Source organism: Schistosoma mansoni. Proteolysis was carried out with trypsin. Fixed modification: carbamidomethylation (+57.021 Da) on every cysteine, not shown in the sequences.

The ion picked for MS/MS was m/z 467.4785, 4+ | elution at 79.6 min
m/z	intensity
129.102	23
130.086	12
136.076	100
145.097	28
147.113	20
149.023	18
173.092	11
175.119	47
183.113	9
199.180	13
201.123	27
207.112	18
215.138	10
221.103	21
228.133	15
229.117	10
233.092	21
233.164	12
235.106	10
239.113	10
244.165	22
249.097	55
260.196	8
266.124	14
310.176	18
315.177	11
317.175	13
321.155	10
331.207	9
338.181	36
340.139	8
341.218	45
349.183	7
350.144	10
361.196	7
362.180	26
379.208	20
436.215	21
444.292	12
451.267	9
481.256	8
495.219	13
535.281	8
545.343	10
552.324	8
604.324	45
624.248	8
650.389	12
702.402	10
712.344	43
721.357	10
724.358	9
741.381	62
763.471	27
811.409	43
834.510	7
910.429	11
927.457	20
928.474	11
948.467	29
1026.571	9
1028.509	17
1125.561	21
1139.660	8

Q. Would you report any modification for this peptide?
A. Modifications to report: none.

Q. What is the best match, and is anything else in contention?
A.
- QHLFYETHVCTIYR (99%)

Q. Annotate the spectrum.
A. [(175.12, "y1"), (338.18, "y2"), (451.27, "y3"), (712.34, "y5"), (811.41, "y6"), (948.47, "y7"), (266.12, "b2"), (379.21, "b3"), (321.16, "y2-NH3"), (535.28, "y4-NH3"), (249.10, "b2-NH3"), (361.20, "b3-H2O"), (362.18, "b3-NH3"), (136.08, "imm(Y)")]
Likely also present: YNPTWHCIVGR (3+, m/z 468.23): y3 331.21, y4 444.29, y5 604.32, y6 741.38, y7 927.46, y8 1028.51, y9 1125.56